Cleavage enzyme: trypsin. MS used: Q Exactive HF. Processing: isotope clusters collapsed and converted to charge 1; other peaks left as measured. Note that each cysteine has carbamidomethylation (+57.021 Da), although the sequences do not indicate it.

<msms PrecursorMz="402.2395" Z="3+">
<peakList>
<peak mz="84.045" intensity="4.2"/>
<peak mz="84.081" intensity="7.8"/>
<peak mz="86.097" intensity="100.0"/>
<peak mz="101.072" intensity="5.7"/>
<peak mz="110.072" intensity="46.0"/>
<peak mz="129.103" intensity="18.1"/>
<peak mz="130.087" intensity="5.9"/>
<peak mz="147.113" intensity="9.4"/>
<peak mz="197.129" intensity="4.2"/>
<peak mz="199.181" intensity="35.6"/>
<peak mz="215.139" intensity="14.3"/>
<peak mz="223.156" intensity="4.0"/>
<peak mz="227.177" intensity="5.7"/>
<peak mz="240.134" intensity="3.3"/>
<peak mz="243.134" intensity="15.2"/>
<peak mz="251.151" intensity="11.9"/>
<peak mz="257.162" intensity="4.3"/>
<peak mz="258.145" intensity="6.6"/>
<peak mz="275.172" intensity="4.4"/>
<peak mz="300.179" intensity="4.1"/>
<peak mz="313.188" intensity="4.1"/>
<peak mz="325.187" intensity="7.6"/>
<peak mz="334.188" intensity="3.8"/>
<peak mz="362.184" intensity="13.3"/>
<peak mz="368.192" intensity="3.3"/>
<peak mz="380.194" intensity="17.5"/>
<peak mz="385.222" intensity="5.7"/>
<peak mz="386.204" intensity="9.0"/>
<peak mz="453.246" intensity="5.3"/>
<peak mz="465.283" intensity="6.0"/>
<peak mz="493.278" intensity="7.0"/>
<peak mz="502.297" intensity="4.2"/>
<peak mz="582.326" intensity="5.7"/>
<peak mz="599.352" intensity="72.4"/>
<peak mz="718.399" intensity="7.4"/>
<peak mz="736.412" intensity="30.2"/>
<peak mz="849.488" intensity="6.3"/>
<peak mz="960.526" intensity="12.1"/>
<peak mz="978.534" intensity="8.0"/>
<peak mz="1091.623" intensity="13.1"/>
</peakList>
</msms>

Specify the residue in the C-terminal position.
Lysine [K].

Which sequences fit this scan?
IIELHPVQQK
Match probability: 0.99
Could also be: none

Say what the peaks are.
86.097  Imm-L/I
599.352  y5
110.072  Imm-H
199.181  a2
736.412  y6
129.103  y1-H2O
380.194  internal-ELH
243.134  internal-IE
215.139  internal-IE-CO
362.184  internal-ELH-H2O
1091.623  y9
960.526  y8-H2O
251.151  internal-LH
147.113  y1
386.204  y3-NH3
978.534  y8
84.081  Imm-K-NH3
325.187  internal-PVQ
493.278  internal-IELH
258.145  y2-NH3
849.488  y7
130.087  y1-NH3
385.222  y3-H2O
101.072  Imm-Q
227.177  b2
582.326  y5-NH3
453.246  internal-PVQQ
275.172  y2
257.162  y2-H2O
197.129  internal-PV
84.045  Imm-E-H2O
502.297  y4
300.179  y5^2
223.156  internal-LH-CO
334.188  internal-HPV

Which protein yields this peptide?
Uncharacterized protein (SMACR_06902, A0A8S8ZYG8), residues 466 to 475.